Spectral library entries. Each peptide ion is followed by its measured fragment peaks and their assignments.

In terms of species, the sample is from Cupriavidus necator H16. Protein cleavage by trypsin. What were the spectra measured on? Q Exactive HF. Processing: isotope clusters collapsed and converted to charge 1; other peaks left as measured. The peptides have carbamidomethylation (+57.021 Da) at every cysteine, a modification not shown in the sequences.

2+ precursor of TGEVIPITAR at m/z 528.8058
102.055 19 E immonium
108.954 2
110.072 4
113.071 5
115.087 2
116.071 2
120.081 8
124.166 2
129.102 11
130.050 3
130.086 3
131.082 14 a2
147.112 4
158.092 4 y1-NH3
159.076 48 b2
173.092 3 int(TA)
173.495 2
175.119 14 y1
183.113 7
183.149 6 int(IP-CO)
185.165 3
187.071 12 int(GE)
187.145 3 int(IT-CO)
194.435 2
199.797 2
201.087 2
201.123 6 int(EV-CO)
210.093 14
211.145 4 int(IP)
215.140 4 int(IT)
229.117 10 int(EV)
258.145 3
260.124 5 a3
270.109 5 b3-H2O
286.140 10 int(GEV)
288.119 68 b3
330.176 4 y3-NH3
341.179 3
347.202 5 y3
356.181 6
359.193 9 a4
369.175 3 b4-H2O
387.187 25 b4
445.745 2
460.288 3 y4
473.903 2
540.315 2 y5-NH3
557.242 5
557.341 100 y5
670.426 27 y6
769.493 17 y7
Certainty: near certain, 99%